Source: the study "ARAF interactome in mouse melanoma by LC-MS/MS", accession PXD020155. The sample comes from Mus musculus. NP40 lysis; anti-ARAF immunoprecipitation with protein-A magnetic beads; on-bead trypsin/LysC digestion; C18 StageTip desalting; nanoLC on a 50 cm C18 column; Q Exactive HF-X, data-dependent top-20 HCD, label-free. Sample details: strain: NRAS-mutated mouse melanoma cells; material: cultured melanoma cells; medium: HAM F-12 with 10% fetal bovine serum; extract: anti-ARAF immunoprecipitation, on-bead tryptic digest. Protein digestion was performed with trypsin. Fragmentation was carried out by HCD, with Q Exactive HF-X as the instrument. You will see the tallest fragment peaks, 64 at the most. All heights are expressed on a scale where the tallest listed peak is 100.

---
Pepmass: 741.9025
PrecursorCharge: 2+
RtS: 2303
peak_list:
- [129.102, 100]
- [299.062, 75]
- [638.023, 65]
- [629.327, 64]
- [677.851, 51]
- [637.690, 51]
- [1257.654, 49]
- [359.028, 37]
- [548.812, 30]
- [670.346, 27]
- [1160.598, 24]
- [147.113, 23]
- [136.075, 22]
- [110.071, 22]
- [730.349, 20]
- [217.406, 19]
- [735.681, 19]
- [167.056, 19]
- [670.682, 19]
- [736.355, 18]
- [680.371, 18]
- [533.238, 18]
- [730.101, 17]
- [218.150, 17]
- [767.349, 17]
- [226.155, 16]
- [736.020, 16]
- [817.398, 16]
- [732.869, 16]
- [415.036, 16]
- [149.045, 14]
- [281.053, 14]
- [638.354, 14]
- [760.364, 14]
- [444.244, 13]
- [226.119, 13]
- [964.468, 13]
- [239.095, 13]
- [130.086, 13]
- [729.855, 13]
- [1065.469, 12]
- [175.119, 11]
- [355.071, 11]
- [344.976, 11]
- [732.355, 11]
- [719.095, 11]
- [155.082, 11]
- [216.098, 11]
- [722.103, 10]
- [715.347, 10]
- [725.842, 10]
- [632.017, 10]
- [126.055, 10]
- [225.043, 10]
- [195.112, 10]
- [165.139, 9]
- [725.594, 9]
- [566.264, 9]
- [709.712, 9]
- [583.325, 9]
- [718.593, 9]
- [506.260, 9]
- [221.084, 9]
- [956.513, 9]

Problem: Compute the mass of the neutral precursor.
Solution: The m/z less the proton mass (1.00728), all multiplied by 2, is 1481.790 Da.

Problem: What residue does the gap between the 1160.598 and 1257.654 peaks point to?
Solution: Peak-to-peak difference 97.056; matches proline (P), residue mass 97.053.

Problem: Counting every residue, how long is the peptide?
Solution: Peptide length = 14 residues.

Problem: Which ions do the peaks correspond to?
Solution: 147.113 -> y1 +K | 218.150 -> y2 +A | 506.260 -> y5 +NSS | 817.398 -> y8 +PVD | 964.468 -> y9 +F | 1160.598 -> y11 +PV | 1257.654 -> y12 +P | 629.327 -> y12²⁺ | 677.851 -> y13²⁺ +P | 226.155 -> b2 +KP | 129.102 -> y1-H2O | 130.086 -> y1-NH3

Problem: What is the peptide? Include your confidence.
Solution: KPPPVFPVDNSSAK (99%)

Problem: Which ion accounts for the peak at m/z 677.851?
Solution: Peak at m/z 677.851, assigned y13²⁺: the last 13 residues (PPPVFPVDNSSAK), charge 2+.

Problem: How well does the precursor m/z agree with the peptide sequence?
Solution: We calculate m/z 741.9012, so the error is +1.8 ppm.